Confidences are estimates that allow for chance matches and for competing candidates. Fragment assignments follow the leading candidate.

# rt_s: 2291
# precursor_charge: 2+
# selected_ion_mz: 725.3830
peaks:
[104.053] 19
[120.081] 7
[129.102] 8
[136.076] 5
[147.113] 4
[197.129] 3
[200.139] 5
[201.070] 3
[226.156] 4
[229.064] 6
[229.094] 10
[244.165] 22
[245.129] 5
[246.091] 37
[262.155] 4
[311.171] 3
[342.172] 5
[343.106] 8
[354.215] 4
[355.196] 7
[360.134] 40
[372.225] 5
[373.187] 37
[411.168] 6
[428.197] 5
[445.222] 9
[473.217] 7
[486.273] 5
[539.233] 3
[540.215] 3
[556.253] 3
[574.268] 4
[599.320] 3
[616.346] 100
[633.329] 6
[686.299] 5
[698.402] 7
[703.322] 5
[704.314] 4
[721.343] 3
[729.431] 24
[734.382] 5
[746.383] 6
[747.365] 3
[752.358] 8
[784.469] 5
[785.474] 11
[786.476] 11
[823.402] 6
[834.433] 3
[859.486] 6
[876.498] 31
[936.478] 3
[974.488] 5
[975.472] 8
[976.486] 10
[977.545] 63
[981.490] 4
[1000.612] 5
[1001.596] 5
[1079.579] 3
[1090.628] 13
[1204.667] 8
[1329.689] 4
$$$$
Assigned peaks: 104.053 is Imm-M, 120.081 is Imm-F, 129.102 is y1-18, 147.113 is y1, 226.156 is y2-18, 229.064 is b2-17, 229.094 is internal NN, 244.165 is y2, 245.129 is internal PF, 246.091 is b2, 343.106 is b3-17, 354.215 is y3-18, 355.196 is y3-17, 360.134 is b3, 372.225 is y3, 373.187 is internal PFQ, 445.222 is a4, 473.217 is b4, 486.273 is internal IPFQ, 556.253 is b5-18, 574.268 is b5, 599.320 is y5-17, 616.346 is y5, 703.322 is b6-18, 704.314 is b6-17, 729.431 is y6, 876.498 is y7, 977.545 is y8, 1090.628 is y9, 1204.667 is y10
Hits: {"MNNLTFIPFQPK": 0.99}
Modifications: none; Molecular formula: C68H104N16O17S; Error: +2.0 ppm; Share of listed intensity explained: 74%; Bond coverage: 9 of 11; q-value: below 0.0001; Source protein: GCN5-related N-acetyltransferase (Celly_2705, F0RAF9); Location: 1-12; Taxon: Cellulophaga lytica; Observed mass: 1448.751 Da

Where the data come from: The study covers Cellulophaga lytica and Pseudosulfitobacter pseudonitzschiae. Conditions of this sample: material: cells from agar colonies; medium: RMAR agar (1.2% agar). Proteins were proteolysed with trypsin. Which instrument and fragmentation? Orbitrap Exploris 480 and HCD.